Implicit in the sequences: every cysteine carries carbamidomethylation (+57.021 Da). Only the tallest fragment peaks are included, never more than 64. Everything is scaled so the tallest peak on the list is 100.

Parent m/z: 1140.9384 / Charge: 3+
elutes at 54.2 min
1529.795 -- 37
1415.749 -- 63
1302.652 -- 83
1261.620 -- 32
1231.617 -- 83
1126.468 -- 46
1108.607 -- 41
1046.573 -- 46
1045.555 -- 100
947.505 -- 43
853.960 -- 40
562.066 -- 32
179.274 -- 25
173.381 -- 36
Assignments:
- y_11, 1045.56
- y_13 +DA, 1231.62
- y_14 +A, 1302.65
- y_15 +L, 1415.75
- b_11, 1108.61
- b_17++, 853.96
ID: LGREPQAGSVIGELELGWLLADAPVSAITGTN[Deamidated]GK (0.45)

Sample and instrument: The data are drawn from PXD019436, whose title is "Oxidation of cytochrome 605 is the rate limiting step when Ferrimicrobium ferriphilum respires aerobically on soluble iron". The origin of the sample is Ferrimicrobium acidiphilum DSM 19497. Digestion protease: trypsin. The instrument was Orbitrap Fusion, and the fragmentation method was HCD.